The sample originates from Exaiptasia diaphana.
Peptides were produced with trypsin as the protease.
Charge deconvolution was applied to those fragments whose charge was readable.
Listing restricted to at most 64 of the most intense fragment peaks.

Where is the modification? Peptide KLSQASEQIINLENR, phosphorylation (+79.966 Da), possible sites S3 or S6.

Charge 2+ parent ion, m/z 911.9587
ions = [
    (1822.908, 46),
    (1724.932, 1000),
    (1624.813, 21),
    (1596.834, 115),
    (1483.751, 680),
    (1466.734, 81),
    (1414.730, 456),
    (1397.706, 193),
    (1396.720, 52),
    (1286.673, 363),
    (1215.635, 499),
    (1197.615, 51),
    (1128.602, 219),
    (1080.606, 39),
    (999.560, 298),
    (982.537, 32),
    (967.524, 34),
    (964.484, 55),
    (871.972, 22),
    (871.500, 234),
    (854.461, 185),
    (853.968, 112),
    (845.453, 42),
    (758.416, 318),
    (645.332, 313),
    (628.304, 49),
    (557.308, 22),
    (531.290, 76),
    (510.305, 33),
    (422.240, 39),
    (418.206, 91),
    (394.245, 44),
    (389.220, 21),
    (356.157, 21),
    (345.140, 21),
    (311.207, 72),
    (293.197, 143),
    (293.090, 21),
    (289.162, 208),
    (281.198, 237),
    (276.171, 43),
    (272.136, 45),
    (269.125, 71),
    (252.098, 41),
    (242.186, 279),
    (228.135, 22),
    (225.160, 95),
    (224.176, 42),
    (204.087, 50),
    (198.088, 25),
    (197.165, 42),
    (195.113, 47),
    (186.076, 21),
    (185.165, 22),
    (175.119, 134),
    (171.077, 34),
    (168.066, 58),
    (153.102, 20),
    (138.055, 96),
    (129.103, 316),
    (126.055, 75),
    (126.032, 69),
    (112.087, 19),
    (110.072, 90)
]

The signal assigned to y10 at 1215.635, y11 at 1286.673 and y12 at 1414.730 is compatible with S3 and not with S6. Modification site S3, peptide KLS[+79.9663]QASEQIINLENR.

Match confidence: 99%
Identified fragments: 112.087 imm. R-NH3, 175.119 y1, 224.176 b2-H2O, 225.160 b2-NH3, 228.135 int. IN, 242.186 b2, 272.136 y2-NH3, 289.162 y2, 311.207 b3-H3PO4, 345.140 int. SEQ, 418.206 y3, 510.305 b5-H3PO4, 531.290 y4, 628.304 y5-NH3, 645.332 y5, 758.416 y6, 871.500 y7, 967.524 b9-H3PO4, 982.537 y8-NH3, 999.560 y8, 1080.606 b10-H3PO4, 1128.602 y9, 1197.615 y10-H2O, 1215.635 y10, 1286.673 y11, 1396.720 y12-H2O, 1397.706 y12-NH3, 1414.730 y12, 1483.751 y13-H3PO4, 1596.834 y14-H3PO4, 1822.908 prec